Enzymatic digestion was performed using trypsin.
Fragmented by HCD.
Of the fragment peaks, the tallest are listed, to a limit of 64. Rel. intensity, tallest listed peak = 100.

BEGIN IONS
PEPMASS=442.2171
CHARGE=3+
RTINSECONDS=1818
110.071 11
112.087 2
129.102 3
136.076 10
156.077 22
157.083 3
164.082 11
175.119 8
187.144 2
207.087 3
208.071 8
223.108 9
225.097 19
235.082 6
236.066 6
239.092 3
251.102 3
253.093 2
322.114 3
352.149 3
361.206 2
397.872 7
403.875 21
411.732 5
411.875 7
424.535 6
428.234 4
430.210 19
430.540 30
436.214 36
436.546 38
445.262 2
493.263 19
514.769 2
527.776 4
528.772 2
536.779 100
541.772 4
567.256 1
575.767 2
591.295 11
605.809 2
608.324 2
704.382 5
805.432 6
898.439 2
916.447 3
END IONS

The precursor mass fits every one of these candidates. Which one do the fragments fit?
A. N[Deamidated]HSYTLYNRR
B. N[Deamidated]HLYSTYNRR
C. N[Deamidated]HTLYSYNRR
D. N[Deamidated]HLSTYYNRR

A, that is, N[Deamidated]HSYTLYNRR.

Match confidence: very high, 99%
Labelled peaks: y_1 175.119 | y_3 445.262 | y_4 608.324 | y_5^2 361.206 | y_6^2 411.732 | y_7^2 493.263 | y_8^2 536.779 | y_9^3 403.875 | b_2 253.093 | b_9^2 575.767 | y_3-17 428.234 | y_4-17 591.295 | y_5-17 704.382 | y_6-17 805.432 | y_8-18^2 527.776 | b_2-18 235.082 | b_2-17 236.066 | b_3-18 322.114 | b_9-17^2 567.256 | a_2 225.097 | parent-18^3 436.214 | parent-17^3 436.546 | internal-SY-28 223.108 | internal-SY 251.102 | internal-SYT 352.149 | imm(H) 110.071 | imm(R-17) 112.087 | imm(Y) 136.076